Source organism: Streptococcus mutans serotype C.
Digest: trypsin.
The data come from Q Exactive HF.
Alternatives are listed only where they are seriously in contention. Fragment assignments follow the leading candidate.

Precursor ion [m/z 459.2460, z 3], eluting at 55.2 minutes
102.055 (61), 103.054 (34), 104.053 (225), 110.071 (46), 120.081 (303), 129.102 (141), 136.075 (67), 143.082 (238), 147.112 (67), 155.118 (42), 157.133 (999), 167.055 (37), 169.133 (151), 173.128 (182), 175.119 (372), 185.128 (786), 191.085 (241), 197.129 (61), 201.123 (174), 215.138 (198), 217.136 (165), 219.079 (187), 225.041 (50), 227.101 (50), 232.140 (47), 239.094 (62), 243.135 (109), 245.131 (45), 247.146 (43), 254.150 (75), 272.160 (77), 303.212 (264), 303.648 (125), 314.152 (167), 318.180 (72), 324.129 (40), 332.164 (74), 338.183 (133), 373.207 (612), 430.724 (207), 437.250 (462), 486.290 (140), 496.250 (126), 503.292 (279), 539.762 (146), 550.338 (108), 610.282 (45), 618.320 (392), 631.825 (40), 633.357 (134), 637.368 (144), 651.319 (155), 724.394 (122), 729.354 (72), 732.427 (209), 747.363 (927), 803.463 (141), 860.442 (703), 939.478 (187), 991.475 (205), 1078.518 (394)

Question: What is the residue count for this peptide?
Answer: 12 residues.

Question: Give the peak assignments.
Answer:
- 175.119: y_1
- 303.212: y_2
- 503.292: y_4
- 618.320: y_5
- 747.363: y_6
- 860.442: y_7
- 430.724: y_7²⁺
- 991.475: y_8
- 496.250: y_8²⁺
- 1078.518: y_9
- 539.762: y_9²⁺
- 631.825: y_11²⁺
- 185.128: b_2
- 729.354: y_6-H2O
- 157.133: a_2
- 173.128: int LS-CO
- 191.085: int SM-CO
- 201.123: int LS
- 217.136: int MI-CO
- 219.079: int SM
- 245.131: int MI
- 254.150: int ALS-H2O
- 272.160: int ALS
- 314.152: int LSM-H2O
- 332.164: int LSM
- 102.055: immonium E
- 104.053: immonium M

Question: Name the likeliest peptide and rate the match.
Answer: IALSMIEDAEKR
Confidence: 99%
Probable second peptide in the scan: LEPVGSASSIVYR, 3+, precursor 459.92. Ions: b_2 243.135, y_2 338.183, y_3 437.250, y_4 550.338, y_5 637.368, y_6 724.394